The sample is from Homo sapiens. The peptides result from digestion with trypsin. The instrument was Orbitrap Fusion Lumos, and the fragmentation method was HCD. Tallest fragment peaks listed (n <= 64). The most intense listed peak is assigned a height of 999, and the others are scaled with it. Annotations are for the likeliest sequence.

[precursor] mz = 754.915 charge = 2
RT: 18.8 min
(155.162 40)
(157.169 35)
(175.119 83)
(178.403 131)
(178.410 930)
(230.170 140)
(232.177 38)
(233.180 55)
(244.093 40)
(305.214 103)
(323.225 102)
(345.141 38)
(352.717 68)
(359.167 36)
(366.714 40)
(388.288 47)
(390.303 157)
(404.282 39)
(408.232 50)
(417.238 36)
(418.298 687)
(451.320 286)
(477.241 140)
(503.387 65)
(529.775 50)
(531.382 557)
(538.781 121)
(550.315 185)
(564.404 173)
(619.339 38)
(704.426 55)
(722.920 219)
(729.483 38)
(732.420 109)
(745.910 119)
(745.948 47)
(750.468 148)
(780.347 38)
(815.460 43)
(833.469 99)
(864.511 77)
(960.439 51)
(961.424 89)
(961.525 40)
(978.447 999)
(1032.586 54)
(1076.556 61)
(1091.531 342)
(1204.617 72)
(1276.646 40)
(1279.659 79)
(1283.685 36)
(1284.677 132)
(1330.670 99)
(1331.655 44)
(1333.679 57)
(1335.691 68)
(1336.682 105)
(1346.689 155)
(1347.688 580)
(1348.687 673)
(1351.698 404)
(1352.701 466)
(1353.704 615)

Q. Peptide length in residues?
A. 11 residues long.

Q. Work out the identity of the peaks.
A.
y1 175.119
tag ion 305.214
internal ETN 345.141
y3-17 359.167
a1 390.303
b1 418.298
y4 477.241
a2 503.387
b2 531.382
b4 729.483
precursor-18(2+) 745.910
y7 780.347
y9-18 960.439
y9-17 961.424
y9 978.447
b7 1032.586
y10 1091.531

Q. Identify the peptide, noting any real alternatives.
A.
1) [TMTpro]-LIPTSSETNSR - 99%

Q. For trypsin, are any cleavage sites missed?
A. None present.

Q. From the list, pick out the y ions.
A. y1, y4, y7, y9 and y10.

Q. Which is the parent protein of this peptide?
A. Outer kinetochore KNL1 complex subunit KNL1 (KNL1, Q8NG31), residues 320 to 330.